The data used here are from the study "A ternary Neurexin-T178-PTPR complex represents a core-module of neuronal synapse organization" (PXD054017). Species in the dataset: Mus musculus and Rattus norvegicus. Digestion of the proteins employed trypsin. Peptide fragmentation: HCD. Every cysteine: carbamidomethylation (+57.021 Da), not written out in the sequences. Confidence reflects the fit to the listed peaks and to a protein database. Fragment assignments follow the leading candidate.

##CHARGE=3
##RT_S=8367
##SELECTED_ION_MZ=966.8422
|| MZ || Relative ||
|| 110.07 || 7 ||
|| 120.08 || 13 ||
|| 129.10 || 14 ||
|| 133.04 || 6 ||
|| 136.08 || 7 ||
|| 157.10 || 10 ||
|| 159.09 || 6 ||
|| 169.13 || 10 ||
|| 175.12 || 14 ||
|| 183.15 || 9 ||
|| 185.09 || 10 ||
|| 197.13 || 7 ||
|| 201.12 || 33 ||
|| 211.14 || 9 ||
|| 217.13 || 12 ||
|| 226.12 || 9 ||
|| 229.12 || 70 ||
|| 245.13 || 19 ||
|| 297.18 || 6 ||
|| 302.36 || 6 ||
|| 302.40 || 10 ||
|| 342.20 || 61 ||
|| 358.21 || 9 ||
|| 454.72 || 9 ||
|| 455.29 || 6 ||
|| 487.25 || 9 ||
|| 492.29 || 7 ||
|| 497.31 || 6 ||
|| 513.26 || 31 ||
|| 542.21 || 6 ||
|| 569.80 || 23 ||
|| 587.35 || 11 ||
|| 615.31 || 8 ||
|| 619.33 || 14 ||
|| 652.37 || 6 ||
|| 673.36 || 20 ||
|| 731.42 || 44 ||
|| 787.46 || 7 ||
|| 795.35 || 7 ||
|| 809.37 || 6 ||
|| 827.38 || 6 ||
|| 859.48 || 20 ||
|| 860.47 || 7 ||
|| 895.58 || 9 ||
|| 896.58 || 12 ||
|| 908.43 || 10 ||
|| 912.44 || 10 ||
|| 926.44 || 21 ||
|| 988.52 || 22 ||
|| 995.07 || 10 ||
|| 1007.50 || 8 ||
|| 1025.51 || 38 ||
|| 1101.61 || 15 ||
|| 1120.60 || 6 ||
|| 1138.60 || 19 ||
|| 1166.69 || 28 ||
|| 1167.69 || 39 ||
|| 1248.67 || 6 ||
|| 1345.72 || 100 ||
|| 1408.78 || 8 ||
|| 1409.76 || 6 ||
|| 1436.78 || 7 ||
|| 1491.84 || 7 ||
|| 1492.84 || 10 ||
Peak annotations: 175.12 (y1+) | 492.29 (y4+) | 731.42 (y7+) | 859.48 (y8+) | 988.52 (y9+) | 1101.61 (y10+) | 1248.67 (y11+) | 1345.72 (y12+) | 673.36 (y12++) | 211.14 (b2+) | 827.38 (b8+) | 926.44 (b9+) | 1025.51 (b10+) | 1138.60 (b11+) | 809.37 (b8-H2O+) | 908.43 (b9-H2O+) | 1007.50 (b10-H2O+) | 183.15 (a2+) | 358.21 (int PFL) | 487.25 (int PFLE) | 542.21 (int PEDAE) | 615.31 (int PFLEQ) | 120.08 (immonium F) | 133.04 (immonium C(cam)) | 860.47 (y8+ isotope)
Likeliest peptide: IPEDAEATVVLVGCVPFLEQPAAAFVR [99%]
Modified residues: only the fixed ones
Molecular formula: C132H208N32O39S
Error: +1.7 ppm
Bonds covered: 13 of 26
Source protein: Anion exchange protein 3 (Slc4a3, P16283)
Residues: 508-534
Protein's organism: Mus musculus
Neutral mass: 2897.505 Da
Residues whose order the peaks leave open: I1-P2, E3-T8, V12-V15, P21-A23, A24-V26